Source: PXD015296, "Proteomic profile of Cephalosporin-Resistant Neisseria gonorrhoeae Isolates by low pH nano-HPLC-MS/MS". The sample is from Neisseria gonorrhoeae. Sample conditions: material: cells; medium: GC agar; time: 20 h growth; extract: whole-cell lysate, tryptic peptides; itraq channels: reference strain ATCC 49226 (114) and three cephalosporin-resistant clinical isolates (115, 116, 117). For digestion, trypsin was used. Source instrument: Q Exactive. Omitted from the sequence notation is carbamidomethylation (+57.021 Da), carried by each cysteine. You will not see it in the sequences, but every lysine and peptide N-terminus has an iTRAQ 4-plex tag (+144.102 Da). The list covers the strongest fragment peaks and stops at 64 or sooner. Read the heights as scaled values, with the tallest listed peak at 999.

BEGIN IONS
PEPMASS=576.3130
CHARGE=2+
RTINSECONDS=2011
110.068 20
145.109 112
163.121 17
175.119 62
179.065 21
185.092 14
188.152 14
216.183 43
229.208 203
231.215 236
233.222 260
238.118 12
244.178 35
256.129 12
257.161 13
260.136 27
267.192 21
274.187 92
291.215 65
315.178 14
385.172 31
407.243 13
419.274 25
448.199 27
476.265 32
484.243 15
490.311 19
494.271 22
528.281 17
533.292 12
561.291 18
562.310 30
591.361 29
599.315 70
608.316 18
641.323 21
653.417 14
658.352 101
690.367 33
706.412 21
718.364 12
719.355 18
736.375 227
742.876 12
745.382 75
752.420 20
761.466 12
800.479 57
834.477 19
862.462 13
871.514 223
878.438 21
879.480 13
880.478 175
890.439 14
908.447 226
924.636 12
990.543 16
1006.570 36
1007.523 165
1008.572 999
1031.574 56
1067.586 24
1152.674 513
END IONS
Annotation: {"y1": 175.119, "y2": 274.187, "y6": 658.352, "y7": 745.382, "y8": 908.447, "b1": 244.178, "b2": 407.243, "b3": 494.271, "b7": 878.438, "y2-NH3": 257.161, "y6-NH3": 641.323, "y8-H2O": 890.439, "b3-H2O": 476.265, "a1": 216.183, "cleaved tag": 145.109}
Match: VYSPSAEVR - 99%
Calculated mass: 1150.6104 Da
Mass error: +0.9 ppm
Backbone bonds with an ion: 5 of 8
Protein match: DUF971 domain-containing protein (E8M63_00860, A0A1D3EK36)
Protein positions: 35-43
Neutral mass: 1150.611 Da